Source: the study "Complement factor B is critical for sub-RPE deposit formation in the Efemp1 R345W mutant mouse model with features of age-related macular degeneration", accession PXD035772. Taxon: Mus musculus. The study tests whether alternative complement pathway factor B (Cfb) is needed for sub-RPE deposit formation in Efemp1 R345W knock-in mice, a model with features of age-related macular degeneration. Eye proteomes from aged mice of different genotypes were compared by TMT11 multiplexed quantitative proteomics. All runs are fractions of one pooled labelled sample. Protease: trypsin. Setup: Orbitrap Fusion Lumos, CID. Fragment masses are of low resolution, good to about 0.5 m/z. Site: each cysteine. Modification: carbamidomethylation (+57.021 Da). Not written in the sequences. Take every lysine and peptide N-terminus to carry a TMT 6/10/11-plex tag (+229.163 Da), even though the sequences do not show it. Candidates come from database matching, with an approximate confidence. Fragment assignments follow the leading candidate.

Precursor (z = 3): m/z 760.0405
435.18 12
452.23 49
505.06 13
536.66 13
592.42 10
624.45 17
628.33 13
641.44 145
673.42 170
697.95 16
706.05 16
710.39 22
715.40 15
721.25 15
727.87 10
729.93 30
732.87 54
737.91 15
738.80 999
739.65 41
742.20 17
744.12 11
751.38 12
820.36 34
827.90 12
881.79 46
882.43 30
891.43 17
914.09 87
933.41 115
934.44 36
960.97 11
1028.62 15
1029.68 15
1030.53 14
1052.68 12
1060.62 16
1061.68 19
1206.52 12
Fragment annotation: y3 452.23, y18+++ 641.44, b11++ 673.42, b12++ 729.93, y7 820.36, b16++ 914.09, y8 933.41, y8 isotope 934.44
Proposed sequence: QMARP(ox)GGEGTDLPVGDW(kyn)SR, probability 0.45; or QM(ox)ARPGGEGTDLPVGDW(kyn)SR, probability 0.40